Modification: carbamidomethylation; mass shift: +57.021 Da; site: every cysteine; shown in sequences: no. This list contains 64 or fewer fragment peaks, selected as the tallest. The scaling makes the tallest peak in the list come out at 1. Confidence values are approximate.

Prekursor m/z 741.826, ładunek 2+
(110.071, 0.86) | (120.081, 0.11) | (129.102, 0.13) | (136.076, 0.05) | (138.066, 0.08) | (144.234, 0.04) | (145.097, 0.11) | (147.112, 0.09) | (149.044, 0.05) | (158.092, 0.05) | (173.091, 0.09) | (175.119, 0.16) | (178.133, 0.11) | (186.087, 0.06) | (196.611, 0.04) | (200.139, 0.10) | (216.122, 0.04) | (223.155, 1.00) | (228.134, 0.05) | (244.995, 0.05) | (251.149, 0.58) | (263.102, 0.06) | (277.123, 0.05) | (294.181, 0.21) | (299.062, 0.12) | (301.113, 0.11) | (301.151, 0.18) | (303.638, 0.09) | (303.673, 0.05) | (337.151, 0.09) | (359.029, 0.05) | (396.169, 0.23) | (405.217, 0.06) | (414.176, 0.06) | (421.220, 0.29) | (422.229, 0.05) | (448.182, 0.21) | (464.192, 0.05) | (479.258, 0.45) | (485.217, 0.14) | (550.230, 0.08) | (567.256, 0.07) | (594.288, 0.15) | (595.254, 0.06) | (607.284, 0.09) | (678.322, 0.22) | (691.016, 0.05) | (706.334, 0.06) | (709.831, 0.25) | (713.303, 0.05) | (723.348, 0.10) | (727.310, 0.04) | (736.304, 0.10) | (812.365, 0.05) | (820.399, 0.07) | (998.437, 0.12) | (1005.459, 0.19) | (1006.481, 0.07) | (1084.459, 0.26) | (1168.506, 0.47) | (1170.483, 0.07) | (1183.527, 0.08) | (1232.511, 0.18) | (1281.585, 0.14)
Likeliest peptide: HIM[Dioxidation]GQNVADYM[Oxidation]R
How sure: very likely
Mods: dioxidation on M3 and oxidation on M11 | Share of listed intensity explained: 51% | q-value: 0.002 | From protein: Large ribosomal subunit protein uL18 (RPL5, P46777) | Residues: 198-209 | Observed mass: 1481.637 Da | Order taken from the database: H1-I2, G4-N6, A8-D9, Y10-M11
Ions assigned:
(110.071, 0.86) imm. H | (120.081, 0.11) none | (129.102, 0.13) none | (136.076, 0.05) imm. Y | (138.066, 0.08) none | (144.234, 0.04) none | (145.097, 0.11) none | (147.112, 0.09) none | (149.044, 0.05) none | (158.092, 0.05) y_1-NH3 | (173.091, 0.09) none | (175.119, 0.16) y_1 | (178.133, 0.11) none | (186.087, 0.06) none | (196.611, 0.04) none | (200.139, 0.10) none | (216.122, 0.04) none | (223.155, 1.00) a_2 | (228.134, 0.05) none | (244.995, 0.05) none | (251.149, 0.58) b_2 | (263.102, 0.06) none | (277.123, 0.05) none | (294.181, 0.21) none | (299.062, 0.12) none | (301.113, 0.11) none | (301.151, 0.18) none | (303.638, 0.09) none | (303.673, 0.05) none | (337.151, 0.09) none | (359.029, 0.05) none | (396.169, 0.23) b_3-H2O | (405.217, 0.06) none | (414.176, 0.06) b_3 | (421.220, 0.29) y_3-CH4SO | (422.229, 0.05) none | (448.182, 0.21) none | (464.192, 0.05) none | (479.258, 0.45) none | (485.217, 0.14) y_3 | (550.230, 0.08) none | (567.256, 0.07) none | (594.288, 0.15) none | (595.254, 0.06) none | (607.284, 0.09) y_5-CH4SO | (678.322, 0.22) none | (691.016, 0.05) none | (706.334, 0.06) none | (709.831, 0.25) precursor-CH4SO++ | (713.303, 0.05) b_6 | (723.348, 0.10) none | (727.310, 0.04) none | (736.304, 0.10) none | (812.365, 0.05) b_7 | (820.399, 0.07) y_7-CH4SO | (998.437, 0.12) b_9 | (1005.459, 0.19) none | (1006.481, 0.07) none | (1084.459, 0.26) none | (1168.506, 0.47) y_10-CH4SO | (1170.483, 0.07) none | (1183.527, 0.08) none | (1232.511, 0.18) y_10 | (1281.585, 0.14) y_11-CH4SO

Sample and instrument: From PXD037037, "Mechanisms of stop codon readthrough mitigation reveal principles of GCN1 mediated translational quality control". The study covers Caenorhabditis elegans and Homo sapiens. Digest: trypsin. The spectra come from Q Exactive HF, and fragmentation was by HCD.